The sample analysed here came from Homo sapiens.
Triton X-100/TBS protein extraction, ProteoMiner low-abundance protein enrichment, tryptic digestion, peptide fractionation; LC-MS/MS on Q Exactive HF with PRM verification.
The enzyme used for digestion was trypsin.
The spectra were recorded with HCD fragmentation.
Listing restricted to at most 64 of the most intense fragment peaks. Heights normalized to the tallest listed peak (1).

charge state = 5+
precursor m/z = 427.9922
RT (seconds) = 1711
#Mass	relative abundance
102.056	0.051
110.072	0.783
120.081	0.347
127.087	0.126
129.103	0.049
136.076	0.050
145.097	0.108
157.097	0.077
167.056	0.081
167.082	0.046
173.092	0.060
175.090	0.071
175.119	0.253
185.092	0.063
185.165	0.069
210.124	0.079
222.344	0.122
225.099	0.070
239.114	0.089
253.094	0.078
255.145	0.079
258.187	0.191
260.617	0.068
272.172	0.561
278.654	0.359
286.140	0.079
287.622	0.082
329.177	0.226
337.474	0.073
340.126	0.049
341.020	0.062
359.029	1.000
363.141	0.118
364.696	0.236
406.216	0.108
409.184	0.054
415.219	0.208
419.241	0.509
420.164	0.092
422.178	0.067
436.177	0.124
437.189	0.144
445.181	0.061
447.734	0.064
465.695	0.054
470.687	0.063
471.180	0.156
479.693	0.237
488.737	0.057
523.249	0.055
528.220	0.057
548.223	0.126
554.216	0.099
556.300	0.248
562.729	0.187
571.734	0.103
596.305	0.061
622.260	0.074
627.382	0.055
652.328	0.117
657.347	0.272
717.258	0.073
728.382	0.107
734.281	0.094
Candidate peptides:
* ENHGQADHSPSM[Oxidation]TATHFPR | confident
Elemental formula: C88H130N30O31S
Theoretical neutral mass: 2134.9239 Da
Error: +0.3 ppm
Share of listed intensity explained: 67%
Bonds covered: 9 of 18
Peak identities:
a_1	102.056
H immonium	110.072
F immonium	120.081
internal-TA-CO	145.097
internal-SP-CO	157.097
internal-SP-H2O	167.082
internal-TA	173.092
y_1	175.119
internal-SP	185.092
y_3++	210.124
internal-HS	225.099
internal-TH	239.114
internal-DH	253.094
y_2-NH3	255.145
y_2	272.172
y_4++	278.654
y_5++	329.177
internal-DHS	340.126
b_3-H2O	363.141
y_6++	364.696
y_7-H2O++	406.216
internal-HSPS	409.184
y_7++	415.219
y_3	419.241
b_4-H2O	420.164
b_8-H2O++	436.177
internal-NHGQ	437.189
b_8++	445.181
b_9-H2O++	479.693
y_8++	488.737
y_9-H2O++	523.249
b_10-H2O++	528.220
b_5-H2O	548.223
y_4	556.300
b_11-H2O++	571.734
b_17+++	622.260
y_5	657.347
y_6	728.382
b_7-H2O	734.281